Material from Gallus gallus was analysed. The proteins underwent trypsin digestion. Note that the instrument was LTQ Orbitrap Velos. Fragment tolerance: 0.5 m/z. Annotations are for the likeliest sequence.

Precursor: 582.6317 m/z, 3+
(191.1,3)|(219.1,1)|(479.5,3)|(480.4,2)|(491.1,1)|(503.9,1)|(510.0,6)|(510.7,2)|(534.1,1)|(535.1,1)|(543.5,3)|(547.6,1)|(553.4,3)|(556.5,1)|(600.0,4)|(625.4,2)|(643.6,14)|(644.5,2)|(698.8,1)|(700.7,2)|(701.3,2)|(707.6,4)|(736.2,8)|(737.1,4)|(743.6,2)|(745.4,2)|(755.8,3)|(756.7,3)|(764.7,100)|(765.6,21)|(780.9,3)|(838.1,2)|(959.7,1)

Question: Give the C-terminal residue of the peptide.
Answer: Arginine (R)

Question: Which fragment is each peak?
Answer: 625.4 is y6 | 479.5 is y9 2+ | 543.5 is y10 2+ | 600.0 is y11 2+ | 643.6 is y12 2+ | 707.6 is y13 2+ | 764.7 is y15 2+ | 510.0 is y15 3+ | 191.1 is a2

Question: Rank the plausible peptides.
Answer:
1. AFGGQSLQFGKGGQAHR (confident)

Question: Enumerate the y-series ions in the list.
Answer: y6, y9, y10, y11, y12, y13 and y15.

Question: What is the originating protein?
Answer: Succinate dehydrogenase [ubiquinone] flavoprotein subunit, mitochondrial (SDHA, Q9YHT1), residues 173 to 189.